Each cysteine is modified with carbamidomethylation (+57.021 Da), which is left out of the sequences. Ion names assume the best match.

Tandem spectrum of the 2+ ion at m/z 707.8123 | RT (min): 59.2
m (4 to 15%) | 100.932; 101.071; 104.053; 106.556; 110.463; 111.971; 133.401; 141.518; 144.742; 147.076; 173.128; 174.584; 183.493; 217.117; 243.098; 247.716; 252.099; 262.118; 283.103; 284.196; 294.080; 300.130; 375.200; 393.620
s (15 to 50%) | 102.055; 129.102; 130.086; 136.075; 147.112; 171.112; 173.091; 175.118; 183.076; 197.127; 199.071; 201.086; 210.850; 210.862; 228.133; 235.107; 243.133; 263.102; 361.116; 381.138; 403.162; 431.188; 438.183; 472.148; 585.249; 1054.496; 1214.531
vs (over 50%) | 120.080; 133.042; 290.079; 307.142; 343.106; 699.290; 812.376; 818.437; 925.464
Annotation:
y1 +K 147.112
y2 +C 307.142
y3 +M 438.183
y4 +F 585.249
y5 +N 699.290
y6 +L 812.376
y7 +I 925.464
y8 +E 1054.496
y9 +C 1214.531
b2 +EA 201.086
b3 +C 361.116
y1-H2O 129.102
y1-NH3 130.086
b2-H2O 183.076
b3-H2O 343.106
b4-H2O 472.148
a1 102.055
a2 173.091
int(LN) 228.133
int(EI) 243.133
int(NF) 262.118
int(CE) 290.079
int(LNF) 375.200
int(CEI) 403.162
Imm-M 104.053
Imm-F 120.080
Imm-C(cam) 133.042
Call: EACEILNFMCK
Estimated confidence: secure
Runners-up: none in contention
Modifications: only the fixed ones; Mass error: +0.7 ppm; Matched intensity: 61%; Bonds covered: 9 of 10; Residues the ladder does not order: E1-A2

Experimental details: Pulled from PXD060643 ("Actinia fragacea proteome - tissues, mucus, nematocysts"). Species sampled: Actinia fragacea. Sample conditions: extract: SDT buffer protein extract, trypsin digest. The proteins underwent trypsin digestion. The instrument in this experiment was Q Exactive HF.